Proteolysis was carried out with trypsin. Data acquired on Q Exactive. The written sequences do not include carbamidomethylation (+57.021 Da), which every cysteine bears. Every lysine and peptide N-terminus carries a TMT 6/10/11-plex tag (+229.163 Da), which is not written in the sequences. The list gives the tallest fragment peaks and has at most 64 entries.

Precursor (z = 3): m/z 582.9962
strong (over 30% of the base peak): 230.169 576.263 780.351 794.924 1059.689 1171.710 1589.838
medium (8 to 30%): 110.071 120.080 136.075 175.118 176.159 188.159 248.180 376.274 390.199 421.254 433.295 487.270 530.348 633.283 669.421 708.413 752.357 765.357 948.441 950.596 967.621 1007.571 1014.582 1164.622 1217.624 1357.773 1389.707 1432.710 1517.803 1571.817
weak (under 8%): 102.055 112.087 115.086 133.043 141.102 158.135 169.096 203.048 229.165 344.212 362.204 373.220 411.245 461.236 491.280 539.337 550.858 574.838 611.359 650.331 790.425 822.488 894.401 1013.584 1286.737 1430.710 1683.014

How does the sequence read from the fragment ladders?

For precursor m/z 582.9962 and charge 3+: neutral mass 1745.967 Da.

y-ion ladder, read starting at the C-terminus, from H2O plus a proton (19.018):
y1 376.274: +357.256 = K(+229.16)
y2 433.295: +57.021 = G
y3 530.348: +97.053 = P
y ion 967.621: +437.273 = a stretch of undetermined residues
y ion 1171.710: +204.089 = a mass that would fit F + G
y ion 1286.737: +115.027 = D
y ion 1357.773: +71.036 = A
Mass difference, last y ion to MH+: 389.20 = C(+57.02) with the terminal +229.16

The b-ion series, read from the N-terminus, with a start of 1.007 (one proton):
b1 390.199: +389.192 = C(+57.02) with the terminal +229.16
b2 461.236: +71.037 = A
b3 576.263: +115.027 = D
b4 633.283: +57.020 = G
b5 780.351: +147.068 = F
b7 948.441: +168.090 = a mass that would fit A + P
b9 1217.624: +269.183 = a mass that would fit L/I + R
Remaining mass between the last b ion and MH+ - H2O: 511.34 = a stretch of undetermined residues

Together the steps give CADGF[168.090 Da][269.183 Da]PGK, with each open stretch written as its mass.

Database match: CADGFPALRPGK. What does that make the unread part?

Gap 168.090 -> PA (168.090)
Gap 269.183 -> LR (269.185)
Its calculated mass is 1745.965 Da, and the precursor gives 1745.967.

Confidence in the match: almost certain, 99%
Explained peaks: [(376.274, "y1"), (433.295, "y2"), (530.348, "y3"), (967.621, "y7"), (1171.710, "y9"), (1286.737, "y10"), (1357.773, "y11"), (390.199, "b1"), (461.236, "b2"), (576.263, "b3"), (633.283, "b4"), (780.351, "b5"), (948.441, "b7"), (1217.624, "b9"), (669.421, "y4-NH3"), (950.596, "y7-NH3"), (362.204, "a1"), (752.357, "a5"), (112.087, "imm. R-NH3"), (120.080, "imm. F"), (133.043, "imm. C(cam)"), (230.169, "intact tag")]